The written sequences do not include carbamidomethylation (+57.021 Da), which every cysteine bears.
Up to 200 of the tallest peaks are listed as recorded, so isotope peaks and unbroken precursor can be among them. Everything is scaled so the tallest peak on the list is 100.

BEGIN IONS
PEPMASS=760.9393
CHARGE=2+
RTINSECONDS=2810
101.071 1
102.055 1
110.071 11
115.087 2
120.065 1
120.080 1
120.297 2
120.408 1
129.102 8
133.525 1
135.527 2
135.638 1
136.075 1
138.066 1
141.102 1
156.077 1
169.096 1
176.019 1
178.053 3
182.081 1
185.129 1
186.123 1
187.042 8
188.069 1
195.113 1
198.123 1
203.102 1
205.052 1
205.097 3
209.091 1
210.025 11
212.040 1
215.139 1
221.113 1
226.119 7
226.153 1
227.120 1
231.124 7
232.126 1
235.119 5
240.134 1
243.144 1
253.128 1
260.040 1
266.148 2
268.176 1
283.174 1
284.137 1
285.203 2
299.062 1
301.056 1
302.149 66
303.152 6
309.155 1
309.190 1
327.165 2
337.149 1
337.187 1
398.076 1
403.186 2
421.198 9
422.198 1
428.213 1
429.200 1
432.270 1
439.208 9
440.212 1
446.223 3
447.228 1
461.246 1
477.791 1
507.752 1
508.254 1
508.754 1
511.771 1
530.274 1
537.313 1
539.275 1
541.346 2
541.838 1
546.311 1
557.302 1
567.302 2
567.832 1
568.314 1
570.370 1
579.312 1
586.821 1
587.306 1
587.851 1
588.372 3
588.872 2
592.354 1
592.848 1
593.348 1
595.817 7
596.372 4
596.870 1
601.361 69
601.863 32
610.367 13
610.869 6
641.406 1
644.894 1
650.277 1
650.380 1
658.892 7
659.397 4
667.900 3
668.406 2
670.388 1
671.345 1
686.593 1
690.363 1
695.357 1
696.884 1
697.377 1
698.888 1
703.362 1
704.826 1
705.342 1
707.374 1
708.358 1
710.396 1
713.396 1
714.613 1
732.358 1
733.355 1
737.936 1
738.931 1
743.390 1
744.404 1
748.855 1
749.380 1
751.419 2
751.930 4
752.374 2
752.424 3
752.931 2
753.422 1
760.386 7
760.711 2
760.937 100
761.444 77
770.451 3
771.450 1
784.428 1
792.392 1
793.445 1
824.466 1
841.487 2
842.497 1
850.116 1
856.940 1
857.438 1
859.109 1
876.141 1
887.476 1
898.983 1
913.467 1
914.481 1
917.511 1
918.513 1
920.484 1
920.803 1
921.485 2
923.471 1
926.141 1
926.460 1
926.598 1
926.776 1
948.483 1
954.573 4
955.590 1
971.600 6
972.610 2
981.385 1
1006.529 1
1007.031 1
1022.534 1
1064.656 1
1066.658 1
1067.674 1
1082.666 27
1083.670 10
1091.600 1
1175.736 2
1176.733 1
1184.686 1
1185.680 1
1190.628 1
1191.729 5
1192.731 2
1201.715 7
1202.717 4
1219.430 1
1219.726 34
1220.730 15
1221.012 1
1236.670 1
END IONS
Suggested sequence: KRITAAEALKHPW [0.99]
Mods: none; Elemental formula: C70H113N21O17; Calculated mass: 1519.8623 Da; Error: +1.1 ppm; Explained intensity: 75%; Backbone bonds with an ion: 11 of 12; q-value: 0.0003; Precursor neutral mass: 1519.864 Da; Termini: one end was not made by the enzyme; Residues the ladder does not order: I3-T4
Assigned peaks: 205.097 y1, 302.149 y2, 439.208 y3, 567.302 y4, 751.419 y6, 1022.534 y9, 511.771 y9 2+, 1236.670 y11, 696.884 y12 2+, 285.203 b2, 570.370 b5, 641.406 b6, 770.451 b7, 841.487 b8, 954.573 b9, 477.791 b9 2+, 1082.666 b10, 541.838 b10 2+, 1219.726 b11, 610.367 b11 2+, 658.892 b12 2+, 284.137 y2-H2O, 421.198 y3-H2O, 268.176 b2-NH3, 824.466 b8-NH3, 1064.656 b10-H2O, 1201.715 b11-H2O, 601.361 b11-H2O 2+, 650.380 b12-NH3 2+, 1191.729 a11, 751.930 p-H2O 2+, 760.937 p 2+, 185.129 internal-AL, 215.139 internal-IT, 235.119 internal-HP, 102.055 immonium E, 110.071 immonium H, 303.152 y2 isotope, 422.198 y3-H2O isotope, 440.212 y3 isotope, 601.863 b11-H2O 2+ isotope, 610.869 b11 2+ isotope, 659.397 b12 2+ isotope, 752.424 p-H2O 2+ isotope, 752.931 p-H2O 2+ 2nd isotope, 761.444 p 2+ isotope, 771.450 b7 isotope, 842.497 b8 isotope, 1083.670 b10 isotope, 1192.731 a11 isotope, 1202.717 b11-H2O isotope, 1220.730 b11 isotope

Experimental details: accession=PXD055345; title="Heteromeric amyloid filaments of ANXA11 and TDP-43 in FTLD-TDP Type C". Species sampled: Homo sapiens. The sample: material: prefrontal cortex, sarkosyl-insoluble filament extract; clinical group: FTLD-TDP type C; extract: sarkosyl-insoluble, chymotrypsin digest; fraction: 3. Enzyme: chymotrypsin. Instrument: Q Exactive Plus, HCD.